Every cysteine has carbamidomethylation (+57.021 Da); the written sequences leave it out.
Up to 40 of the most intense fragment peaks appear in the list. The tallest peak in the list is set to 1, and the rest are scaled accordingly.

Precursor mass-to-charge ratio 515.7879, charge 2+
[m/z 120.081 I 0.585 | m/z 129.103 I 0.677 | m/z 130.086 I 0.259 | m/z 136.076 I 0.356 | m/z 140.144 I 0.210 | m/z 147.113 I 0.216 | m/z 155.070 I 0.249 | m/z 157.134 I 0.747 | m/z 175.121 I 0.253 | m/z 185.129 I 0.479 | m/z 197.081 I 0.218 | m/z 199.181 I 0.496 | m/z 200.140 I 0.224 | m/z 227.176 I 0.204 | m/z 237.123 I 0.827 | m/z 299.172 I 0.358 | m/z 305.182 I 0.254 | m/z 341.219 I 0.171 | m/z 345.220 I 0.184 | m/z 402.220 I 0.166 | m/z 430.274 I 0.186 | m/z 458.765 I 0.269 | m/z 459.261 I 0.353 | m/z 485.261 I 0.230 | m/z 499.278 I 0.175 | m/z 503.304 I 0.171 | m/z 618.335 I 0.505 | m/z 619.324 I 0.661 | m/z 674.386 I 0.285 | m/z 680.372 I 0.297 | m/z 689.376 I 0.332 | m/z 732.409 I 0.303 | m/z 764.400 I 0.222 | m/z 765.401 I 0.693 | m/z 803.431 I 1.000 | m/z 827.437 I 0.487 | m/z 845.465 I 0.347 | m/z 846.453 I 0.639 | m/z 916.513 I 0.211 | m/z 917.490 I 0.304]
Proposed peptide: LANLWQTGK
Conf.: 0.99
Close rivals: none
Modified residues: none; Monoisotopic mass: 1029.5607 Da; Error: +0.5 ppm; Intensity explained: 36%; Backbone bonds with an ion: 7 of 8; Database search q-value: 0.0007; Residues the ladder does not order: W5-Q6
Annotation: y1 +K at 147.113, y3 +TG at 305.182, y5 +WQ at 619.324, y6 +L at 732.409, y7 +N at 846.453, y8 +A at 917.490, b2 +LA at 185.129, b3 +N at 299.172, b7 at 827.437, y1-H2O at 129.103, y1-NH3 at 130.086, a2 at 157.134

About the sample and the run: enzyme=trypsin. Acquisition: HCD on LTQ Orbitrap Elite.